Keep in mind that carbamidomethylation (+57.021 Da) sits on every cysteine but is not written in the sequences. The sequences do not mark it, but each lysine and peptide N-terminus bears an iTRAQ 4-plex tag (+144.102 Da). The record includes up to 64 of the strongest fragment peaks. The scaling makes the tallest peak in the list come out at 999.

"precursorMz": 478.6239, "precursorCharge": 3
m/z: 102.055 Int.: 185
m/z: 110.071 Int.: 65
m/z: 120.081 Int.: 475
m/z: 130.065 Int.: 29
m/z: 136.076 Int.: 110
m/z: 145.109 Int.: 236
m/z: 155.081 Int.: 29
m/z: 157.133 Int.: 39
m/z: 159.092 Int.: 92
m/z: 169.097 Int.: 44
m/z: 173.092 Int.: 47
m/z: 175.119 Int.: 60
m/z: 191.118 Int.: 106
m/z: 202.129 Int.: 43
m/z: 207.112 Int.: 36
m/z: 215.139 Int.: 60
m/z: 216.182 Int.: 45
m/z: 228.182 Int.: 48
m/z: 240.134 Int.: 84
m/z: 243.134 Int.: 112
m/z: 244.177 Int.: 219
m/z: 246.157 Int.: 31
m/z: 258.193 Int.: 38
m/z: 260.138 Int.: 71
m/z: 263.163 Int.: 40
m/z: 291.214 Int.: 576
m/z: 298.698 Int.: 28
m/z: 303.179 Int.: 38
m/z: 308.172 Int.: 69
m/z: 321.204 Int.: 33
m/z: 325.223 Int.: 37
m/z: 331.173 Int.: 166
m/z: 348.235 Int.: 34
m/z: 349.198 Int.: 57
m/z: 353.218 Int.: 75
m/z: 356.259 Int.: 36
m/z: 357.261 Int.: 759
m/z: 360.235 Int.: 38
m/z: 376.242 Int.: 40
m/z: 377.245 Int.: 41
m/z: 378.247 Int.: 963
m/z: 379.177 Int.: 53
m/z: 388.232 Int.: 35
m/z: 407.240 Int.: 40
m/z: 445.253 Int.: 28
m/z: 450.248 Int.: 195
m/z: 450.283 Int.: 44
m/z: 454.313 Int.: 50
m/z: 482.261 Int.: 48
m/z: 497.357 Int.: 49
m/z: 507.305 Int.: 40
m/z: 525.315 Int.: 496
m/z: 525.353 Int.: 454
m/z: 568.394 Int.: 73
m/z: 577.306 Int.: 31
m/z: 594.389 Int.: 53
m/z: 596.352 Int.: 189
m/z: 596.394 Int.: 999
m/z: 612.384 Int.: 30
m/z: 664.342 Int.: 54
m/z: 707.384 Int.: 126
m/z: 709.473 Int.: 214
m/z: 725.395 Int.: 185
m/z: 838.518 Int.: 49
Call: VIPAALEAFSK 0.99
Chemical formula: C62[13C]6H112N14[15N]2O17 | Theoretical neutral mass: 1432.8533 Da | Precursor mass error: -2.4 ppm | Share of listed intensity explained: 78% | Bond coverage: 10 of 10 | Protein match: Haloacid dehalogenase-like hydrolase domain-containing 5 (Hdhd5, Q91WM2) | Location: 63-73 | Protein's organism: Mus musculus | Observed mass: 1432.850 Da | Order taken from the database: none
Ion assignments:
m/z: 102.055 Int.: 185 <E immonium>
m/z: 110.071 Int.: 65 <unknown>
m/z: 120.081 Int.: 475 <F immonium>
m/z: 130.065 Int.: 29 <unknown>
m/z: 136.076 Int.: 110 <unknown>
m/z: 145.109 Int.: 236 <tag ion>
m/z: 155.081 Int.: 29 <unknown>
m/z: 157.133 Int.: 39 <unknown>
m/z: 159.092 Int.: 92 <unknown>
m/z: 169.097 Int.: 44 <internal PA>
m/z: 173.092 Int.: 47 <unknown>
m/z: 175.119 Int.: 60 <unknown>
m/z: 191.118 Int.: 106 <unknown>
m/z: 202.129 Int.: 43 <unknown>
m/z: 207.112 Int.: 36 <unknown>
m/z: 215.139 Int.: 60 <internal LE-CO>
m/z: 216.182 Int.: 45 <a1>
m/z: 228.182 Int.: 48 <unknown>
m/z: 240.134 Int.: 84 <internal PAA>
m/z: 243.134 Int.: 112 <internal LE>
m/z: 244.177 Int.: 219 <b1>
m/z: 246.157 Int.: 31 <unknown>
m/z: 258.193 Int.: 38 <unknown>
m/z: 260.138 Int.: 71 <unknown>
m/z: 263.163 Int.: 40 <y3++>
m/z: 291.214 Int.: 576 <y1>
m/z: 298.698 Int.: 28 <unknown>
m/z: 303.179 Int.: 38 <unknown>
m/z: 308.172 Int.: 69 <unknown>
m/z: 321.204 Int.: 33 <unknown>
m/z: 325.223 Int.: 37 <unknown>
m/z: 331.173 Int.: 166 <unknown>
m/z: 348.235 Int.: 34 <unknown>
m/z: 349.198 Int.: 57 <unknown>
m/z: 353.218 Int.: 75 <internal IPAA>
m/z: 356.259 Int.: 36 <unknown>
m/z: 357.261 Int.: 759 <b2>
m/z: 360.235 Int.: 38 <y2-H2O>
m/z: 376.242 Int.: 40 <unknown>
m/z: 377.245 Int.: 41 <unknown>
m/z: 378.247 Int.: 963 <y2>
m/z: 379.177 Int.: 53 <unknown>
m/z: 388.232 Int.: 35 <unknown>
m/z: 407.240 Int.: 40 <unknown>
m/z: 445.253 Int.: 28 <unknown>
m/z: 450.248 Int.: 195 <unknown>
m/z: 450.283 Int.: 44 <unknown>
m/z: 454.313 Int.: 50 <b3>
m/z: 482.261 Int.: 48 <y8-NH3++>
m/z: 497.357 Int.: 49 <a4>
m/z: 507.305 Int.: 40 <y3-H2O>
m/z: 525.315 Int.: 496 <y3>
m/z: 525.353 Int.: 454 <b4>
m/z: 568.394 Int.: 73 <a5>
m/z: 577.306 Int.: 31 <unknown>
m/z: 594.389 Int.: 53 <unknown>
m/z: 596.352 Int.: 189 <y4>
m/z: 596.394 Int.: 999 <b5>
m/z: 612.384 Int.: 30 <unknown>
m/z: 664.342 Int.: 54 <unknown>
m/z: 707.384 Int.: 126 <y5-H2O>
m/z: 709.473 Int.: 214 <b6>
m/z: 725.395 Int.: 185 <y5>
m/z: 838.518 Int.: 49 <b7>

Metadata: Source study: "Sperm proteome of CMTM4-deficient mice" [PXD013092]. The sample under study is from Mus musculus. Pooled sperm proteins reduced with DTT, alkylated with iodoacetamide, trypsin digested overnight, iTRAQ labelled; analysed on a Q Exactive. Sample details: material: sperm; itraq mix: Cmtm4 knockout and wild type. For digestion, trypsin was used. The data come from Q Exactive.